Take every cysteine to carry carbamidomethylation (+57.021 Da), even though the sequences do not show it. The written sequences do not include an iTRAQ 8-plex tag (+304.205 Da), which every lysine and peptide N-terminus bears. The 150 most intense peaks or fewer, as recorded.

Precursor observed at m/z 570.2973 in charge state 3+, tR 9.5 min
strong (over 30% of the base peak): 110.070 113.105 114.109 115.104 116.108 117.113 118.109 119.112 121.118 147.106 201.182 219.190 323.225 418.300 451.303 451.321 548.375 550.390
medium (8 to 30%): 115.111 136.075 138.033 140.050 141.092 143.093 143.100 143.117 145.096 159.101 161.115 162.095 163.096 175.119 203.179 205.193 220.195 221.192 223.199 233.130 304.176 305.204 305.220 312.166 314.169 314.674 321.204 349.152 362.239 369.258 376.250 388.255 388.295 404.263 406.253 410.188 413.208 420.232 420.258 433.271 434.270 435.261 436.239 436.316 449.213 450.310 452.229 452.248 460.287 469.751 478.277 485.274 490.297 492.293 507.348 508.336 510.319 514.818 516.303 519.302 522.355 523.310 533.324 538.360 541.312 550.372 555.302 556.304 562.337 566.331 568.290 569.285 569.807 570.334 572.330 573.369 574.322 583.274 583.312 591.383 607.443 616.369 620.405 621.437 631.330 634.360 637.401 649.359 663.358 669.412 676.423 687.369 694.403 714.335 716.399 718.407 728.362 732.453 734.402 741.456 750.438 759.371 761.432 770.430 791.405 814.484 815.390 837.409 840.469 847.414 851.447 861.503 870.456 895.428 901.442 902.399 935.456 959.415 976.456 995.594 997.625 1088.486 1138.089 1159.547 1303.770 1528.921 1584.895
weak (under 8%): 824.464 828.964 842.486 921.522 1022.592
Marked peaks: 451.321 y1 +K, 550.390 y2 +V, 621.437 y3 +A, 995.594 y7, 452.248 b1 +M(ox), 714.335 b3 +MM, 815.390 b4 +T, 902.399 b5 +S, 959.415 b6 +G, 1088.486 b7 +E, 732.453 y4-H2O, 555.302 a2, 113.105 tag reporter, 114.109 tag reporter, 115.104 tag reporter, 115.111 tag reporter, 116.108 tag reporter, 117.113 tag reporter, 118.109 tag reporter, 119.112 tag reporter, 121.118 tag reporter
Proposed sequence: M(ox)MMTSGEAVK, highly likely
PTMs: oxidation on M1
Monoisotopic mass: 1707.8819 Da
Intensity explained: 26%
Bonds covered: 8 of 9
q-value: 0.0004
Order not shown by the fragments: none

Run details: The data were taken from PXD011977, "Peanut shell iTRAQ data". Material from Arachis hypogaea was analysed. enzyme=trypsin. Mass spectrometer: TripleTOF 5600.